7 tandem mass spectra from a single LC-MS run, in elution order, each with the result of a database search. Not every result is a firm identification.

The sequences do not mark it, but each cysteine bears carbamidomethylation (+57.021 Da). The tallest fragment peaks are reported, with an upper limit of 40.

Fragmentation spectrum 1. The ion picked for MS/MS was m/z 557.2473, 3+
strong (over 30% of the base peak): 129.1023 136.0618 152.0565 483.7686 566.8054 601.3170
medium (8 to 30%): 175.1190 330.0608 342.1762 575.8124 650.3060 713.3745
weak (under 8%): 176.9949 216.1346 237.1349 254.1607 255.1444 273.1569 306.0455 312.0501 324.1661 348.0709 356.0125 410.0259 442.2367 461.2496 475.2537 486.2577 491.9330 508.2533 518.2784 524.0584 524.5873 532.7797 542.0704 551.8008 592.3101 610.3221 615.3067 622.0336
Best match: GSKS(ph)PS(ph)PRPNMPVR - 0.85 / GS(ph)KSPS(ph)PRPNMPVR - 0.05
The peaks do not settle the modification site.
Share of listed intensity explained: 38%
Species: Homo sapiens
Marked peaks for the first candidate:
  175.1190 y1
  713.3745 y6
  483.7686 y8(2+)
  273.1569 b3
  475.2537 y8-NH3(2+)
  518.2784 y9-H3PO4(2+)
  566.8054 y10-H3PO4(2+)
  650.3060 y11-H3PO4(2+)
  255.1444 b3-H2O
  342.1762 b4-H3PO4
  524.5873 parent-H3PO4(3+)

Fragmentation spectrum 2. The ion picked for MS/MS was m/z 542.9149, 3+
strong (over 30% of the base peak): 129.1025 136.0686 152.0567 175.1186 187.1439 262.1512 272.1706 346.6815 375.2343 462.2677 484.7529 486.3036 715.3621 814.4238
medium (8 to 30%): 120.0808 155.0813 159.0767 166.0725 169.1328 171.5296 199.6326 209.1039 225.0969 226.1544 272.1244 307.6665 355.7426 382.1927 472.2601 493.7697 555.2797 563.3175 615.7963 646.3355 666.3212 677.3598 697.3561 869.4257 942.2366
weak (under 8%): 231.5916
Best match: LMHSSS(ph)LNNTSISR - 0.55 / LMHSS(ph)SLNNTSISR - 0.20 / LMHS(ph)SSLNNTSISR - 0.20
The peaks do not settle the modification site.
Species: Homo sapiens
Marked peaks for the first candidate:
  175.1186 y1
  262.1512 y2
  375.2343 y3
  462.2677 y4
  563.3175 y5
  677.3598 y6
  382.1927 b3

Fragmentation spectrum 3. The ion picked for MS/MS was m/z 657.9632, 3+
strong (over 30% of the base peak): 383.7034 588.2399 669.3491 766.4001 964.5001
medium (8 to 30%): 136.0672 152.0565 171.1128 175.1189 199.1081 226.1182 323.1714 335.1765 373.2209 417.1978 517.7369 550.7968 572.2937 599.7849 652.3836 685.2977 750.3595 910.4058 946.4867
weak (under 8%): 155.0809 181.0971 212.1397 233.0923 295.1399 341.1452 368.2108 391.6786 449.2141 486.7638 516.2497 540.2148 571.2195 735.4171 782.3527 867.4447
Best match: YS(ph)PSNGPPQPTPPPHYR - 0.90 / YSPS(ph)NGPPQPTPPPHYR - 0.10
The peaks do not settle the modification site.
Share of listed intensity explained: 67%
Species: Homo sapiens
Marked peaks for the first candidate:
  175.1189 y1
  572.2937 y4
  669.3491 y5
  335.1765 y5(2+)
  766.4001 y6
  383.7034 y6(2+)
  867.4447 y7
  964.5001 y8
  946.4867 y8-H2O
  233.0923 b2-H3PO4
  588.2399 b6-H3PO4
  685.2977 b7-H3PO4
  782.3527 b8-H3PO4
  910.4058 b9-H3PO4
  155.0809 int(GP)
  171.1128 int(PT-CO)
  181.0971 int(PT-H2O)
  199.1081 int(PT)
  226.1182 int(PQ)
  323.1714 int(PPQ)

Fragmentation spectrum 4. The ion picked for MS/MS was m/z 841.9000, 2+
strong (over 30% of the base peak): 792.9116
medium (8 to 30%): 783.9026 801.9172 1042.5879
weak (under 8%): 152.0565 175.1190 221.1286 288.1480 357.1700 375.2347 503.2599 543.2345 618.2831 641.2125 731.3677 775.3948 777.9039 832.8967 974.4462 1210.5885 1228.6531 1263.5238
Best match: RMS(ph)GEPIQTVESIR - 0.90
Share of listed intensity explained: 73%
Species: Homo sapiens
Marked peaks:
  175.1190 y1
  375.2347 y3
  1042.5879 y9
  1228.6531 y11
  288.1480 b2
  641.2125 b5
  357.1700 b3-H3PO4
  543.2345 b5-H3PO4
  1210.5885 b11-H3PO4
  792.9116 parent-H3PO4(2+)
  832.8967 parent-H2O(2+)

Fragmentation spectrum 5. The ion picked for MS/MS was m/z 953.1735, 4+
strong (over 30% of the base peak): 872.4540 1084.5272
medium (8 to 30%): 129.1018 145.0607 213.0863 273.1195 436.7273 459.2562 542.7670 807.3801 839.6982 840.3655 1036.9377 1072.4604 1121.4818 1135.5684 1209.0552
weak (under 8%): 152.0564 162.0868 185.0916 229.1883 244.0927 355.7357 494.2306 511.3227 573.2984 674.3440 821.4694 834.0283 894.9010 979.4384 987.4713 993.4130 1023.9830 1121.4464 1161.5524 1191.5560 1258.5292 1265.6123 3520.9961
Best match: KYTLENKEEGS(ph)LS(ph)DTEADAVSGQLPDPTTNPSAGK - 0.30 / KYTLENKEEGS(ph)LSDT(ph)EADAVSGQLPDPTTNPSAGK - 0.20 / KYTLENKEEGSLS(ph)DT(ph)EADAVSGQLPDPTTNPSAGK - 0.15 / none of these - 0.35
The peaks do not settle the modification site.
Marked peaks for the first candidate:
  459.2562 y5
  573.2984 y6
  674.3440 y7
  872.4540 y9
  436.7273 y9(2+)
  987.4713 y10
  1084.5272 y11
  542.7670 y11(2+)
  1135.5684 b9
  1121.4464 b19(2+)
  129.1018 y1-H2O
  1036.9377 b18-H3PO4(2+)
  1072.4604 b19-H3PO4(2+)
  145.0607 int(SG)
  185.0916 int(PS)
  213.0863 int(PD)
  244.0927 int(EN)
  273.1195 int(SGQ)

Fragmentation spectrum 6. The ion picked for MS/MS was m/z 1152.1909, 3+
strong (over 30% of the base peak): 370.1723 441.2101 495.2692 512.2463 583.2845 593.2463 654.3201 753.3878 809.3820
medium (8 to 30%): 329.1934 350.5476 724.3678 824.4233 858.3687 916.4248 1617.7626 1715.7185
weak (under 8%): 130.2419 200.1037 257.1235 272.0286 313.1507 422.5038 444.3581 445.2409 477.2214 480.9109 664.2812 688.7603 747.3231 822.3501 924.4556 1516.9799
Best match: (ac)-AAQGAAAAVAAGTSGVAGEGEPGPGENAAAEGTAPS(ph)PGR - 0.90
Share of listed intensity explained: 88%
Species: Homo sapiens
Marked peaks:
  329.1934 y3
  593.2463 y5
  664.2812 y6
  822.3501 y8
  858.3687 y18(2+)
  313.1507 b3
  370.1723 b4
  441.2101 b5
  512.2463 b6
  583.2845 b7
  654.3201 b8
  753.3878 b9
  824.4233 b10
  495.2692 y5-H3PO4
  747.3231 y7-H2O
  724.3678 y8-H3PO4
  924.4556 y10-H3PO4
  1617.7626 y18-H3PO4
  809.3820 y18-H3PO4(2+)
  200.1037 int(AQ)
  257.1235 int(AQG)

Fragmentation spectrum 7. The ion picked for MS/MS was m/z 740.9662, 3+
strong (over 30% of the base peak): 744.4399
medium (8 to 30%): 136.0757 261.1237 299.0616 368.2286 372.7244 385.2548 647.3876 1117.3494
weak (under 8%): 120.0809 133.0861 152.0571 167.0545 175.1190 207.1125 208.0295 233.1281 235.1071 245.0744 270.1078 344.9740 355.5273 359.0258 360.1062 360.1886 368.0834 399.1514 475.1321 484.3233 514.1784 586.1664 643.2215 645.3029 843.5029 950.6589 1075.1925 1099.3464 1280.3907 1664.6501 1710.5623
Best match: S(ph)EAEDEDDEDYVPYVPLR - 0.99
Share of listed intensity explained: 82%
Species: Homo sapiens
Marked peaks:
  175.1190 y1
  385.2548 y3
  484.3233 y4
  647.3876 y5
  744.4399 y6
  372.7244 y6(2+)
  843.5029 y7
  368.0834 b3
  368.2286 y3-NH3
  270.1078 b3-H3PO4
  399.1514 b4-H3PO4
  514.1784 b5-H3PO4
  643.2215 b6-H3PO4
  1117.3494 b10-H3PO4
  233.1281 int(PY-CO)
  245.0744 int(ED)
  261.1237 int(PY)
  360.1062 int(DED)
  360.1886 int(YVP)
  475.1321 int(DEDD)
  136.0757 Imm-Y

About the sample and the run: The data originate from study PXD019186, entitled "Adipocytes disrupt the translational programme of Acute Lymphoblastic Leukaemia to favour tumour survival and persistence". Origin (species): Homo sapiens. Sample conditions: strain: Nalm-6; material: leukaemia cells isolated from co-culture; health: acute lymphoblastic leukaemia; medium: RPMI 1640 with 10% FBS; extract: phosphopeptides (TiO2 enrichment). The digest was prepared with trypsin. The mass spectrometer used for acquisition was Q Exactive.